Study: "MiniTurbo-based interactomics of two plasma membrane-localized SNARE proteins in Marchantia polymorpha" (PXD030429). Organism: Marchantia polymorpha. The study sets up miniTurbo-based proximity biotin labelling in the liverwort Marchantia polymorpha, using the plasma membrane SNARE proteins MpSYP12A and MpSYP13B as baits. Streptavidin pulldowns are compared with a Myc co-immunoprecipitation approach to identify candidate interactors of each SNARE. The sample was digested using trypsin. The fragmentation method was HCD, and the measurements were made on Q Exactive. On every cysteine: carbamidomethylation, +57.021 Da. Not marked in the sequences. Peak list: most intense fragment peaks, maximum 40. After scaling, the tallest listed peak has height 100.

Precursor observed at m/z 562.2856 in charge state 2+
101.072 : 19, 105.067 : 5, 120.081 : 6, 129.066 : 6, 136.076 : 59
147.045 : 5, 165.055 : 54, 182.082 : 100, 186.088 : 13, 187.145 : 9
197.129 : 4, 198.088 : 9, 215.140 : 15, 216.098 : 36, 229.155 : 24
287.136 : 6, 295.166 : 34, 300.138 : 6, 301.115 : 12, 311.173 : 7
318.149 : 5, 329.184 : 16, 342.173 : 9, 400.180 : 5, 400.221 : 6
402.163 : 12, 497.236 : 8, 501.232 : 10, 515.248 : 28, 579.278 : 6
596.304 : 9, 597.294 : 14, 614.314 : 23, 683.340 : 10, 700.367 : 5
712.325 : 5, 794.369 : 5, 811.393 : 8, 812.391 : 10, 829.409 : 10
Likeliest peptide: LTNADVSQIY (prob. 99%)
Calculated monoisotopic mass: 1122.5557 Da
Matched intensity: 74%
Backbone bonds with an ion: 7 of 9
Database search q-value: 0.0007
Protein match: Aminomethyltransferase, mitochondrial (AXG93_1474s1190, A0A176WBQ4)
Location: 625-634
Organism: Marchantia polymorpha
Precursor neutral mass: 1122.557 Da
Specificity: one end was not made by the enzyme
What each peak is:
ion	m/z
immonium Q	101.072
immonium Y	136.076
y1	182.082
int NA	186.088
a2	187.145
b2-H2O	197.129
int TN-H2O	198.088
b2	215.140
int TN	216.098
int TNA	287.136
y2	295.166
int NAD	301.115
b3-H2O	311.173
b3	329.184
b4	400.221
int TNAD	402.163
b5-H2O	497.236
b5	515.248
b6-H2O	596.304
b6-NH3	597.294
b6	614.314
b7-H2O	683.340
b8-H2O	811.393
b8	829.409